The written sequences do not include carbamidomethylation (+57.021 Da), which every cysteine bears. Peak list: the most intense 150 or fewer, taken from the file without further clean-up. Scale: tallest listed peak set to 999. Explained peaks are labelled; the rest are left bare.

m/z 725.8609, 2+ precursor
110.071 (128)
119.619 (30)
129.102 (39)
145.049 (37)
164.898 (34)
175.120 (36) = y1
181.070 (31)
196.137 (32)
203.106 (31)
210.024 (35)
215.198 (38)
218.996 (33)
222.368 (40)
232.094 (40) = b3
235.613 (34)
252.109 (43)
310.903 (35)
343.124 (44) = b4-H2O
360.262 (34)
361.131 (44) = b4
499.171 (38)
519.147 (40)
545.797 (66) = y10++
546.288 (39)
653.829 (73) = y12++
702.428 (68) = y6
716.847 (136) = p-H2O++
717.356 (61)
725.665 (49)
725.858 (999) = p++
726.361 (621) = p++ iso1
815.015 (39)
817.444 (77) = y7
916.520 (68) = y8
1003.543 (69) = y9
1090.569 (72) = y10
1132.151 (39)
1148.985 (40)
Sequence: SGSESSVDQKTVAR
Certainty: firm, 99%
Alternative assignments: none
Modified residues: none
Elemental formula: C57H99N19O25
Calculated mass: 1449.7059 Da
Mass error: +0.9 ppm
Share of listed intensity explained: 71%
Cleavages seen: 8 of 13
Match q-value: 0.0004
From protein: Serine/arginine repetitive matrix protein 2 (SRRM2, Q9UQ35)
Protein positions: 1517-1530
Precursor neutral mass: 1449.707 Da

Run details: Species in the dataset: Homo sapiens and Mus musculus. Protein cleavage by trypsin. Recorded on Q Exactive.